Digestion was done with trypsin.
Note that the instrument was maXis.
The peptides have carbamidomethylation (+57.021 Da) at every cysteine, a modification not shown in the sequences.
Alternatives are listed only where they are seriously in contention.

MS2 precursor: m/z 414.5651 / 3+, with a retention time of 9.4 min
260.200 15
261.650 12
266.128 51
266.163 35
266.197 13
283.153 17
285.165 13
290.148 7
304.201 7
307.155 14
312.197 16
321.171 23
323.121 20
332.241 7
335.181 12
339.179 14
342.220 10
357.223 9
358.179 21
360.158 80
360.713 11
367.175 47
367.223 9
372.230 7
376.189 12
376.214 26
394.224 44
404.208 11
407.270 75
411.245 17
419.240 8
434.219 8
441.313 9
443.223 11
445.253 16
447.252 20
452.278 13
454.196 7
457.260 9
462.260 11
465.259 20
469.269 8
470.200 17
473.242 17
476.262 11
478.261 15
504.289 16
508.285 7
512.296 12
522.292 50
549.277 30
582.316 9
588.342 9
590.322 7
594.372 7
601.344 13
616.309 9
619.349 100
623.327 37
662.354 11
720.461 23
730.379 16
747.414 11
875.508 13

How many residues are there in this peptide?
The peptide has 11 residues.

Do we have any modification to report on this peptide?
No.

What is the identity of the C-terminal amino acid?
Lysine, K.

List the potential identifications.
TGAHKQPDFLK
How sure: 90%

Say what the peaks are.
260.200  y2
261.650  y4++
266.128  int GAH
339.179  a4
360.158  int PDF
367.175  b4
376.189  int DFL
394.224  int HKQ
407.270  y3
465.259  int AHKQ
473.242  int PDFL
504.289  y4-H2O
522.292  y4
601.344  y5-H2O
619.349  y5
623.327  b6
730.379  y6-NH3
747.414  y6
875.508  y7